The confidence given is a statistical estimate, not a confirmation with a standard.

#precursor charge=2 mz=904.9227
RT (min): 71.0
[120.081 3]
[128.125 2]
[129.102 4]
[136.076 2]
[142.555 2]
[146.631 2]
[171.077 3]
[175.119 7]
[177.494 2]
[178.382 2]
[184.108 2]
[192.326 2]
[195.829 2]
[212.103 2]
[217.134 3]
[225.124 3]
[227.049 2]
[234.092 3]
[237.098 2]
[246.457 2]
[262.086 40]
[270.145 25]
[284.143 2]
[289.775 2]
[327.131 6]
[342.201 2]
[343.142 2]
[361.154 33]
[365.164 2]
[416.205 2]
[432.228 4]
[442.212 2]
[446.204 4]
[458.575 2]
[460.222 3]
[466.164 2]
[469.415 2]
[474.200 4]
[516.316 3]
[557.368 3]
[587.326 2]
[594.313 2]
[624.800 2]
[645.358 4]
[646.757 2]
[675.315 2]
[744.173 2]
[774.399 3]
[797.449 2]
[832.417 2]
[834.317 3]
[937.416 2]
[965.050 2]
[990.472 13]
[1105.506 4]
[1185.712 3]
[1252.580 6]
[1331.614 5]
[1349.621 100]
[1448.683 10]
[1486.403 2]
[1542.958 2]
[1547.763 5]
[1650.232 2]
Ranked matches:
* TC(cam)VVPFDSEEEVIER	near certain
Mods: carbamidomethylation on C2; Monoisotopic mass: 1807.8298 Da; Protein's organism: Homo sapiens; Neutral mass: 1807.831 Da
Annotated peaks:
ion	m/z
y11	1349.621
b2	262.086
b3	361.154
y8	990.472
y12	1448.683
y1	175.119
y10	1252.580
y11-H2O	1331.614
y13	1547.763
a4	432.228
y5	645.358
y9	1105.506
y4	516.316
a2	234.092
y6	774.399
immonium F	120.081
b4	460.222
y11++	675.315
b4-H2O	442.212
b3-H2O	343.142
internal-EVI	342.201

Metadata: Origin (species): Homo sapiens. Experimental condition: clinical group: histologically normal; time: fetal; material: liver; extract: basic reversed-phase peptide fractionation; method: basic reversed-phase fractionation, LTQ Orbitrap Elite; fraction: 24. Fragmented using HCD.